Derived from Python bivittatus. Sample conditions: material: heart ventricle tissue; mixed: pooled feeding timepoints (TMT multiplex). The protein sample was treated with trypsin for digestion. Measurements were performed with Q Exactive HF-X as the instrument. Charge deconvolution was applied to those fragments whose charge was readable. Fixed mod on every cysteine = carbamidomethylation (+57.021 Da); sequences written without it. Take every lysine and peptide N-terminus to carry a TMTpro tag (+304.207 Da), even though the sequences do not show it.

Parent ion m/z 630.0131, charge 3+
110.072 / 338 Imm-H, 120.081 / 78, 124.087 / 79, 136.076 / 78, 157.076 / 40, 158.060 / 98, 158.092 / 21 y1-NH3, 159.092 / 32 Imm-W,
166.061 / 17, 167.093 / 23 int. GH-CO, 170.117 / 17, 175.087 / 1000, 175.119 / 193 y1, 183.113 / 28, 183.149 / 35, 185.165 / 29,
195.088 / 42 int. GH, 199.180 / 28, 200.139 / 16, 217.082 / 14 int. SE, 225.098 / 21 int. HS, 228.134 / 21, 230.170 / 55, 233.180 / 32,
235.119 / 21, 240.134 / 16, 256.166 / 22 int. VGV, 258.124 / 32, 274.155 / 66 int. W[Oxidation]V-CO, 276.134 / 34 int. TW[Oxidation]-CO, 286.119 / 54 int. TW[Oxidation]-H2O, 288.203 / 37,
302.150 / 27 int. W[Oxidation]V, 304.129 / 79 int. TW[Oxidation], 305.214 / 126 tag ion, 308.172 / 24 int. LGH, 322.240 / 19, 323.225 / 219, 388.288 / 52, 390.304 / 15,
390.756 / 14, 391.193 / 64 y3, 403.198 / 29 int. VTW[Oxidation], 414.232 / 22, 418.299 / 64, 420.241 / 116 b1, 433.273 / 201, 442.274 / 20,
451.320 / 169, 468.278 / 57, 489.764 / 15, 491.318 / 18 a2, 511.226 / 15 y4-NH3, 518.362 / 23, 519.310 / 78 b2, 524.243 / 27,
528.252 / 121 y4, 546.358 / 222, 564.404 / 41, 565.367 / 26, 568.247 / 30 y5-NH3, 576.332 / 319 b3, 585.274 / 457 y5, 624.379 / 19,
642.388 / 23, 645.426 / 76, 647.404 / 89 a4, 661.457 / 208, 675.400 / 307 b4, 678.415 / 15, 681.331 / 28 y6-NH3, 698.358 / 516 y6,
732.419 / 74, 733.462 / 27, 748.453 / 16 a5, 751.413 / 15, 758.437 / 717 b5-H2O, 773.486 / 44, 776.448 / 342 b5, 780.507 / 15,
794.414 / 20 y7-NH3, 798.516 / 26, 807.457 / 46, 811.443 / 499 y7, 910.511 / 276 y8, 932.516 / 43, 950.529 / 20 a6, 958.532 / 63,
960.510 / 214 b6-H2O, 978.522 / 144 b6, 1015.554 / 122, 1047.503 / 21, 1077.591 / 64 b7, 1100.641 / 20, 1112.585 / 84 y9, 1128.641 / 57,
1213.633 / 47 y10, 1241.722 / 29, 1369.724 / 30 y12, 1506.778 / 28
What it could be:
* DVGVTW[Oxidation]VILGHSER, 0.90
PTMs: oxidation on W6
Theoretical neutral mass: 1887.0175 Da
Precursor error: -0.0 ppm
Intensity explained: 59%
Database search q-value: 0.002
Source protein: Triosephosphate isomerase (TPI1, A0A9F2KUS9)
Location: 85-98
Neutral mass: 1887.017 Da